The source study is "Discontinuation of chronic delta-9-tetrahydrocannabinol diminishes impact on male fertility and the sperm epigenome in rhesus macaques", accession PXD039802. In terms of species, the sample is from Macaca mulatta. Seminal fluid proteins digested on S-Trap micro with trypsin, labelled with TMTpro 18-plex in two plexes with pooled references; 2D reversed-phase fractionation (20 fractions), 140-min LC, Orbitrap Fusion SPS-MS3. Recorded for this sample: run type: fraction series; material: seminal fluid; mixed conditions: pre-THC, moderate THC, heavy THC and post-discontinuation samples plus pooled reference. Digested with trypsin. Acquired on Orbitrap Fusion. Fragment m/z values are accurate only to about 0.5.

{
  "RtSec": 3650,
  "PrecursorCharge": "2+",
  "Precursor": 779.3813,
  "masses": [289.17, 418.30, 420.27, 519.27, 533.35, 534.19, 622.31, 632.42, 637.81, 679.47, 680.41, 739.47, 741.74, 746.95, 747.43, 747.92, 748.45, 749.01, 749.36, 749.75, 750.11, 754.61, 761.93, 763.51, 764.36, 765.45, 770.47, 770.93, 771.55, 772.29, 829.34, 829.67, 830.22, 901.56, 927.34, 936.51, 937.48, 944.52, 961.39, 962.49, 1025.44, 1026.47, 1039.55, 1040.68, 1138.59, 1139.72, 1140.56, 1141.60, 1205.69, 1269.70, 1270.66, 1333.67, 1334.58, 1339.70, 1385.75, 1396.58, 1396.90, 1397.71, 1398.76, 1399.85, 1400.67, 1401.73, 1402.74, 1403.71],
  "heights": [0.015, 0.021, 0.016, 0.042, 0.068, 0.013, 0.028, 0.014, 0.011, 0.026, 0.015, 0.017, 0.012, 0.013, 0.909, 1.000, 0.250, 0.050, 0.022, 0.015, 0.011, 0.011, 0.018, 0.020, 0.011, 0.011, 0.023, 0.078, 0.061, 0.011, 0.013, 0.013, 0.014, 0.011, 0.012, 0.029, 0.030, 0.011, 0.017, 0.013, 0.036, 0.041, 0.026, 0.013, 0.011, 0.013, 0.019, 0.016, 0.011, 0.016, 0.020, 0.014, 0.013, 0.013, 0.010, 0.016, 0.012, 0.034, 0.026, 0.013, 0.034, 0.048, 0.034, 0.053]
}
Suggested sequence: [TMTpro]-LDVMM[Oxidation]ETENR - favoured or [TMTpro]-LDVM[Oxidation]METENR - outside chance
Protein's organism: Macaca mulatta
Measured neutral mass: 1556.748 Da
Peak identities, taking the likeliest candidate: y4 519.27 | y8 1025.44 | b2 +[TMTpro]-LD 533.35 | b6 1039.55 | precursor-H2O 2+ 770.47 | b2 isotope 534.19 | b6 isotope 1040.68